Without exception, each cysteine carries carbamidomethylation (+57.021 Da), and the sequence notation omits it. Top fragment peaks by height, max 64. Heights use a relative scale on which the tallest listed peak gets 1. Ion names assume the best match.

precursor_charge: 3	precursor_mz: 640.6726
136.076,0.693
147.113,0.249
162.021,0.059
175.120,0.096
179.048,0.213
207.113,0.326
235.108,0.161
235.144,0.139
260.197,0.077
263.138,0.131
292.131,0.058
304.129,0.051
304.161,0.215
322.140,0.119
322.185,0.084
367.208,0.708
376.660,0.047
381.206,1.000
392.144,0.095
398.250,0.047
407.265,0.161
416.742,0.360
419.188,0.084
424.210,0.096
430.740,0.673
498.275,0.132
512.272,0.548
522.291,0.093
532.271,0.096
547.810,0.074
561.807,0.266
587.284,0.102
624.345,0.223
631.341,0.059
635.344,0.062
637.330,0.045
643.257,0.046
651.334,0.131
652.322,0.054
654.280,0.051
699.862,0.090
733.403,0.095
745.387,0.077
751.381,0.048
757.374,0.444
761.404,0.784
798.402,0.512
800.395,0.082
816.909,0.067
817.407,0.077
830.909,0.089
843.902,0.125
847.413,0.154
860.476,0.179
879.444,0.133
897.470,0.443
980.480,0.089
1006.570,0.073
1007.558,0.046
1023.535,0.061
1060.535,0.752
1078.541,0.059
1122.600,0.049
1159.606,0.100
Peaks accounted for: {"y1+ +K": 147.113, "y2+ +L": 260.197, "y3+ +F": 407.265, "y4+ +D": 522.291, "y5+ +E": 651.334, "y6+ +F": 798.402, "y7+ +V": 897.470, "y8+ +Y": 1060.535, "y9+ +V": 1159.606, "b3+ +LQR": 398.250, "b5+ +PE": 624.345, "b6+ +H": 761.404, "b6++": 381.206, "b7+ +V": 860.476, "b7++": 430.740, "b8+ +Y": 1023.535, "b8++": 512.272, "b9+ +V": 1122.600, "b9++": 561.807, "b10++ +F": 635.344, "b11++ +E": 699.862, "b12++ +D": 757.374, "b13++ +F": 830.909, "b5-NH3++": 304.161, "VY-CO internal": 235.144, "VY internal": 263.138, "FED internal": 392.144, "immonium Y": 136.076}
Putative IDs:
- LQRPEHVYVFEDFLK (confident)
Modified residues: none | Formula: C91H134N22O24 | Theoretical neutral mass: 1918.9941 Da | Mass error: +1.0 ppm | Backbone bonds with an ion: 11 of 14 | Protein: Sll1306 protein (sll1306, P73597) | Position in protein: 274-288 | Residues whose order the peaks leave open: L1-R3, P4-E5

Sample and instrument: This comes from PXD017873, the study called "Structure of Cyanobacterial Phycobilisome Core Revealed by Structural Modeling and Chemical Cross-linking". The sample was sourced from Synechocystis sp. PCC 6803 substr. GT-S. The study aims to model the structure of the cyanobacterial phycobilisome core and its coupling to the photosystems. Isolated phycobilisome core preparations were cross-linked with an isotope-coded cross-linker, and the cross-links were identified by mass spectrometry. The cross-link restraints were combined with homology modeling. Experimental condition: treatment: BS3 chemical cross-linking. Enzymatic digestion was performed using trypsin. MS used: Q Exactive HF.